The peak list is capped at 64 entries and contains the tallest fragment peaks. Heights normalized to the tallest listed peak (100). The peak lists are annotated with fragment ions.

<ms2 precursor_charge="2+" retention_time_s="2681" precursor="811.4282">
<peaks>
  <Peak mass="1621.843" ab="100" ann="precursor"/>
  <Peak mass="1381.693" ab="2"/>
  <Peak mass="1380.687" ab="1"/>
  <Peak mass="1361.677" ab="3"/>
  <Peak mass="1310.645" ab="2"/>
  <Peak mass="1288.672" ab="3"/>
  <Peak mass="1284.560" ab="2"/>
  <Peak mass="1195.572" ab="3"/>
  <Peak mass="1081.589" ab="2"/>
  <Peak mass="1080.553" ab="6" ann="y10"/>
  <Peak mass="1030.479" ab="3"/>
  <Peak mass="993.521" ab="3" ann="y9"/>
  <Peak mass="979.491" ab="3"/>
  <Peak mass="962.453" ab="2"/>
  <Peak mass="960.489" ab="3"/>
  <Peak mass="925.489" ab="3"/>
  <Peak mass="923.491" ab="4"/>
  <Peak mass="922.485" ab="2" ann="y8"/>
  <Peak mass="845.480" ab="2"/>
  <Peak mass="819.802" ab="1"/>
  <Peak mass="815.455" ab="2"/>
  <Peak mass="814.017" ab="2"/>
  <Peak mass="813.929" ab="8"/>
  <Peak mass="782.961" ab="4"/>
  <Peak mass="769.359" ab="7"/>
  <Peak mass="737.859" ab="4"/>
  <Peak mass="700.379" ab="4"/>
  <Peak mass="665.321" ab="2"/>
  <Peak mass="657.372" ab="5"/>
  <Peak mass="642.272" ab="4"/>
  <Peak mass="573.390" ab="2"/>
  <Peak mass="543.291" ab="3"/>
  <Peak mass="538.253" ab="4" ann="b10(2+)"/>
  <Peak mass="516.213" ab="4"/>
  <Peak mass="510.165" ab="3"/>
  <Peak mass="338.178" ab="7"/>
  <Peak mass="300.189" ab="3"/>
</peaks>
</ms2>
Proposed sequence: IKADNSAPYDVLTSK
Conf.: 0.90
Modified residues: none; Species: Flavobacterium johnsoniae

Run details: The sample material stems from Flavobacterium johnsoniae. Sample details: medium: CYE medium. Protease for the digest: trypsin. Acquired on timsTOF Pro.